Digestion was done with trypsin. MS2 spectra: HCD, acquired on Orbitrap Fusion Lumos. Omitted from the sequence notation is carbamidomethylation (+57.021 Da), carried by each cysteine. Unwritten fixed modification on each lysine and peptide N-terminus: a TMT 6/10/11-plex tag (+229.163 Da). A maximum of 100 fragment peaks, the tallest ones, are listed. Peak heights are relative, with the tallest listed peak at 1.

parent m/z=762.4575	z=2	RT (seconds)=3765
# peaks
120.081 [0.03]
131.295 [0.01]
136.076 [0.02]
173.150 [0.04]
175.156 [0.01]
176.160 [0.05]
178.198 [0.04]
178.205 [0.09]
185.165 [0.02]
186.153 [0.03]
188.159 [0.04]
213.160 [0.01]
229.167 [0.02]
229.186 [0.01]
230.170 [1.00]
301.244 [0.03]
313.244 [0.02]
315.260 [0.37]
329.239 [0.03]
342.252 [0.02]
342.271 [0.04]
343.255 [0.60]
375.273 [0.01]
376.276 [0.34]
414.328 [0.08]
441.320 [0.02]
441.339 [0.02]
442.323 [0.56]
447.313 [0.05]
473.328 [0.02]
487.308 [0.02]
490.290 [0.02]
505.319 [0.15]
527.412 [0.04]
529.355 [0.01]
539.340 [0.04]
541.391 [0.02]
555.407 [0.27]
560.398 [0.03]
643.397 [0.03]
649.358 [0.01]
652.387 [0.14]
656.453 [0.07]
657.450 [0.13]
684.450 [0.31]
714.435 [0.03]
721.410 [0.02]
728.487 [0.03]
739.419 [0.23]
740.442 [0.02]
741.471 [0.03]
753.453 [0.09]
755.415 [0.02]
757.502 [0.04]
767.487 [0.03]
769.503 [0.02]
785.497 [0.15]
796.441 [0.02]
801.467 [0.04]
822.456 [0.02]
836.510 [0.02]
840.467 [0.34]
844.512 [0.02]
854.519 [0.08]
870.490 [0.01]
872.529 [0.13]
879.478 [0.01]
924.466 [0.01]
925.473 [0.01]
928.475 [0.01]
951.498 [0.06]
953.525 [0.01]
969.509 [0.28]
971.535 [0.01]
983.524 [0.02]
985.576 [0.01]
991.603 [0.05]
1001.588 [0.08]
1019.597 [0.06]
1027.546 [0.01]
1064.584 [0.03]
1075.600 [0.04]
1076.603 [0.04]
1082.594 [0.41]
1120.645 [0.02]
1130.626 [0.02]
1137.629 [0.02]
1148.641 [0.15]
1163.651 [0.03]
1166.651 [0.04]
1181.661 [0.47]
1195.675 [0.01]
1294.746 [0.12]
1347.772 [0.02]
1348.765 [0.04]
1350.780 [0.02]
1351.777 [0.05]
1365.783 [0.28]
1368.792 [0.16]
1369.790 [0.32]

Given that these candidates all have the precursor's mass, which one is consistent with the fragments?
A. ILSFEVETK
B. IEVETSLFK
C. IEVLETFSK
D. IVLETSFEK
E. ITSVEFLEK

The peptide is IVLETSFEK (D).

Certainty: 99%
Peaks accounted for: F immonium 120.081, internal VL-CO 185.165, internal VL 213.160, intact tag 230.170, a1 315.260, b1 343.255, y1 376.276, a2 414.328, b2 442.323, y2-H2O 487.308, y2 505.319, a3 527.412, b3 555.407, y3 652.387, a4 656.453, b4 684.450, y4-H2O 721.410, y4 739.419, parent-H2O^2 753.453, a5 757.502, b5-H2O 767.487, b5 785.497, y5-H2O 822.456, y5 840.467, b6-H2O 854.519, b6 872.529, y6-H2O 951.498, y6 969.509, a7 991.603, b7-H2O 1001.588, b7 1019.597, y7-H2O 1064.584, y7 1082.594, a8 1120.645, b8-H2O 1130.626, b8 1148.641, y8-H2O 1163.651, y8 1181.661